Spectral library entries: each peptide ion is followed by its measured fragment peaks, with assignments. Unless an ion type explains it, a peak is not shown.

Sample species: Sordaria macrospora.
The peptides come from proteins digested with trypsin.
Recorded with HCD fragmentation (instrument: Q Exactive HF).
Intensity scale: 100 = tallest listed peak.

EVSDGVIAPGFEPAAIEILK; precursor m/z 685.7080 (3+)
147.113 16 <y1>
201.124 31 <a2>
211.108 6 <b2-18>
226.118 6 <int. APG>
229.118 10 <b2>
240.134 25 <int. PAA>
260.089 22 <int. SDG>
260.197 15 <y2>
270.183 3 <int. GVI>
298.140 6 <b3-18>
302.151 33 <int. PGF>
314.173 11 <int. AIE>
334.139 3 <int. GFE>
353.219 14 <int. PAAI>
356.217 6 <int. IEI>
359.157 21 <int. VSDG>
369.175 6 <int. EPAA>
373.279 9 <y3>
413.168 7 <b4-18>
427.769 11 <y8(2+)>
431.193 48 <int. PGFE>
470.189 23 <b5-18>
482.262 39 <int. PAAIE>
484.317 3 <y4-18>
488.201 14 <b5>
502.323 18 <y4>
559.267 8 <a6>
569.257 15 <b6-18>
587.265 17 <b6>
595.346 31 <int. PAAIEI>
615.408 13 <y5>
642.859 4 <y12(2+)>
682.339 7 <b7-18>
700.349 8 <b7>
753.376 5 <b8-18>
757.484 25 <y7>
771.387 7 <b8>
854.536 100 <y8>
965.562 6 <y9-18>
983.588 13 <y9>
1130.646 3 <y10>
1187.676 14 <y11>
1284.711 16 <y12>
1355.744 3 <y13>
Posterior probability: 0.99

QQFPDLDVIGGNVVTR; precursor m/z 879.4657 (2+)
175.119 5 <y1>
213.087 16 <int. PD>
239.114 41 <b2-18>
240.097 25 <b2-17>
257.125 33 <b2>
276.164 5 <y2>
326.171 5 <int. PDL>
360.155 10 <int. FPD>
375.235 4 <y3>
386.182 17 <b3-18>
387.166 15 <b3-17>
404.193 12 <b3>
441.197 29 <int. PDLD>
474.309 3 <y4>
540.264 11 <int. PDLDV>
598.261 6 <b5-18>
599.245 4 <b5-17>
645.365 7 <y6>
702.390 49 <y7>
815.478 40 <y8>
870.455 4 <precursor-18(2+)>
914.538 28 <y9>
1029.577 27 <y10>
1142.666 23 <y11>
1240.654 3 <y12-17>
1257.687 11 <y12>
1354.733 100 <y13>
1501.808 37 <y14>
Posterior probability: 0.99

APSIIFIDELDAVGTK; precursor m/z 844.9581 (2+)
120.081 9 <imm. F>
141.103 43 <a2>
147.113 8 <y1>
167.082 14 <int. PS-18>
169.098 41 <b2>
173.128 9 <int. SI-28>
185.092 30 <int. PS>
201.125 8 <int. SI>
238.120 53 <b3-18>
256.130 86 <b3>
280.167 42 <int. PSI-18>
286.140 11 <int. DAV>
298.178 42 <int. PSI>
305.183 38 <y3>
341.219 51 <a4>
351.201 43 <b4-18>
369.215 43 <b4>
404.250 35 <y4>
411.261 9 <int. PSII>
454.301 36 <a5>
475.287 33 <y5>
482.296 25 <b5>
590.315 30 <y6>
703.401 12 <y7>
832.439 13 <y8>
947.472 47 <y9>
1060.552 57 <y10>
1207.624 100 <y11>
1320.711 59 <y12>
1433.810 8 <y13>
Posterior probability: 0.99